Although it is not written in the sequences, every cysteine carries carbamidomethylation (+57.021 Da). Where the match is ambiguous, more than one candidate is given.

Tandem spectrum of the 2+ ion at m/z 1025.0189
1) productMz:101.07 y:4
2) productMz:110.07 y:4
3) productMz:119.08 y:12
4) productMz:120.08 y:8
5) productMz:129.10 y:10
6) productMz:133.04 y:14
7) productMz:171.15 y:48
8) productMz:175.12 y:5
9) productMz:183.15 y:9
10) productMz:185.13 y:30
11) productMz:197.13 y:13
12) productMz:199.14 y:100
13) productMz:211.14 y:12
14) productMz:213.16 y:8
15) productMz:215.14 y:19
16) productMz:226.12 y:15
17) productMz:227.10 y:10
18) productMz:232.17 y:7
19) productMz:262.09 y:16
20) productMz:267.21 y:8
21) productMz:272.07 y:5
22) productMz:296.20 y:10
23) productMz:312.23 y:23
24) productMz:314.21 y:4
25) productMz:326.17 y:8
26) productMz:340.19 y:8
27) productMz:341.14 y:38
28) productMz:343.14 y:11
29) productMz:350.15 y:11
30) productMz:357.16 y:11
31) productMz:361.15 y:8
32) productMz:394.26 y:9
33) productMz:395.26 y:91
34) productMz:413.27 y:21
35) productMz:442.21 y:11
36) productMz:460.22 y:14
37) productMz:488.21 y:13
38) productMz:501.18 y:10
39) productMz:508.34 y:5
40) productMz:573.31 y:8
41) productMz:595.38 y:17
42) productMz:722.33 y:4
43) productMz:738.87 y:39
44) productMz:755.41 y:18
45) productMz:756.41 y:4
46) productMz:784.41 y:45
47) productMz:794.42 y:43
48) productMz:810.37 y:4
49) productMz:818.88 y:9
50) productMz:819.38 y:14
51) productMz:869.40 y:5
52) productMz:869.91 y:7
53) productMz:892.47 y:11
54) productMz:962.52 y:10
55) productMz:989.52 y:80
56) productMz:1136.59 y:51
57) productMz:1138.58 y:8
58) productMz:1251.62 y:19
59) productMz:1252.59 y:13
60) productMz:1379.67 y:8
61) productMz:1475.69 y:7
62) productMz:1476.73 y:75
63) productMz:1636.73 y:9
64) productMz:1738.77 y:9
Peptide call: VVITCPQDFPHCSIPLR[Label:13C(6)15N(4)], 99%
PTMs: a heavy SILAC label on R17 | Formula: C84[13C]6H143N21[15N]4O25S2 | Theoretical neutral mass: 2048.0211 Da | Bond coverage: 14 of 16 | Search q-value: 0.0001 | Observed mass: 2048.023 Da | Order not fixed by the main ion series: P15-L16
Fragment annotation: 199.14 = b2 | 395.26 = y3 | 989.52 = y8 | 1476.73 = y12 | 1136.59 = y9 | 171.15 = a2 | 738.87 = y12²⁺ | 341.14 = internal PQD | 185.13 = y1 | 312.23 = b3 | 413.27 = b4 | 215.14 = internal IT | 1251.62 = y10 | 755.41 = y6 | 595.38 = y5 | 262.09 = internal TC | 226.12 = internal PQ | 133.04 = immonium C(cam) | 819.38 = b14-NH3²⁺ | 197.13 = internal IT-H2O | 488.21 = internal PQDF | 211.14 = internal IP | 343.14 = internal CSI-H2O | 892.47 = y7 | 501.18 = internal CPQD | 296.20 = internal VIT-H2O | 818.88 = y13²⁺ | 183.15 = internal IP-CO | 120.08 = immonium F | 1379.67 = y11 | 573.31 = b5 | 361.15 = internal CSI | 213.16 = internal VI | 869.91 = y14²⁺ M+1 | 508.34 = y4 | 869.40 = y14²⁺ | 101.07 = immonium Q | 110.07 = immonium H | 810.37 = y13-NH3²⁺ | 314.21 = internal VIT

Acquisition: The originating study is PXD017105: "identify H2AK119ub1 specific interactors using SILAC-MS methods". The material is from Homo sapiens. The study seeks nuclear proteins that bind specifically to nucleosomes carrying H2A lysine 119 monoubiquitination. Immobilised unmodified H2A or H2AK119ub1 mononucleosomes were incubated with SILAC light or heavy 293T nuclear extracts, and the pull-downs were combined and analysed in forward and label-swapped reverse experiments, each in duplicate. For digestion, trypsin was used. Mass spectrometer Q Exactive, fragmentation HCD.